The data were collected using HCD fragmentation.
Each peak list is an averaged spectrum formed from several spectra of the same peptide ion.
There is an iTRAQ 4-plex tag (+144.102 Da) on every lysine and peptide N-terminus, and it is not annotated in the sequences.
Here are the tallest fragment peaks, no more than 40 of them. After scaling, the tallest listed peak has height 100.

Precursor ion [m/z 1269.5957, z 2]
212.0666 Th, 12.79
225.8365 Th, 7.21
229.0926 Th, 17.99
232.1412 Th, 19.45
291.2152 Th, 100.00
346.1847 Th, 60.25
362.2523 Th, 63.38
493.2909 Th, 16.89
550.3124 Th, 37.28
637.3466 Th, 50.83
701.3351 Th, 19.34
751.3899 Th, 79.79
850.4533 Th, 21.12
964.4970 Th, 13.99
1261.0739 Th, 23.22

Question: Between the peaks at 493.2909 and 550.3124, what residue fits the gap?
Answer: Between the peaks lies a gap of 57.0215, matching glycine (G), for which the residue mass is 57.0215.

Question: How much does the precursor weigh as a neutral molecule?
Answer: The value is 2537.177 Da, the product of (m/z − 1.00728) and 2.

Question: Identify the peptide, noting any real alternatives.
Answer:
1) SNPSGNNTTNNTNNNVNSGMAK (confidence 99%)

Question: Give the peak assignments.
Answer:
internal-NN 229.0926
b1 232.1412
y1 291.2152
b2 346.1847
y2 362.2523
y3 493.2909
y4 550.3124
y5 637.3466
b6 701.3351
y6 751.3899
y7 850.4533
y8 964.4970
prec-NH3^2 1261.0739

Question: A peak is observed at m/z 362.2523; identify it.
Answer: The ion at m/z 362.2523 is y2, corresponding to the last 2 residues (AK), charge 1+.

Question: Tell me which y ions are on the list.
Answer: y1, y2, y3, y4, y5, y6, y7 and y8.

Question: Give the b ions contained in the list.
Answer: b1, b2 and b6.